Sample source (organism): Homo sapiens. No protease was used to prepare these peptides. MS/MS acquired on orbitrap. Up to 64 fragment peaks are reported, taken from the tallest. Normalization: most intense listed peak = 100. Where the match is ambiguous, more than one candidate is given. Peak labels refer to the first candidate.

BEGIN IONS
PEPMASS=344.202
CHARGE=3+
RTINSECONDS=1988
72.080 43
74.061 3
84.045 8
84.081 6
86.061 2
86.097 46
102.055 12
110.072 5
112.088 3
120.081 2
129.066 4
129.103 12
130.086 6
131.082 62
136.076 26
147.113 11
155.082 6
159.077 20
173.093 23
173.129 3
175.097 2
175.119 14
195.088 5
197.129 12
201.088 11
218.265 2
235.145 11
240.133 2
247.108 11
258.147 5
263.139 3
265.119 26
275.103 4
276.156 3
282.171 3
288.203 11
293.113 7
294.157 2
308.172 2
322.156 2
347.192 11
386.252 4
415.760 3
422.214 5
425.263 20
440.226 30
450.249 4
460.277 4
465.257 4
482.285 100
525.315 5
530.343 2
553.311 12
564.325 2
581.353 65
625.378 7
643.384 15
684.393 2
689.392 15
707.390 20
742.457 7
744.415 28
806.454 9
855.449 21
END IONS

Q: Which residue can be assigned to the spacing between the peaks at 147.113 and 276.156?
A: The interval measures 129.043 and matches glutamate (E), residue mass 129.043.

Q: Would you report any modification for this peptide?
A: No modifications to list.

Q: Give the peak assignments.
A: 74.061 is y1 2+, 84.045 is imm E-H2O, 84.081 is imm K-NH3, 86.097 is imm L/I, 102.055 is a1, 112.088 is imm R-NH3, 129.103 is y1-H2O, 130.086 is y1-NH3, 147.113 is y1, 173.093 is a2, 201.088 is b2, 258.147 is y2-H2O, 276.156 is y2, 347.192 is y3, 415.760 is y7 2+, 440.226 is b4-H2O, 460.277 is y4, 553.311 is b5-H2O

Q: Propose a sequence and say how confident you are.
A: EATRLLAEK
Est. probability: 99%
Another precursor seems to contribute: SAEYVGHLR, charge 3, m/z 344.51; its peaks: 159.077 is b2, 175.119 is y1, 288.203 is y2, 425.263 is y3, 482.285 is y4, 581.353 is y5, 744.415 is y6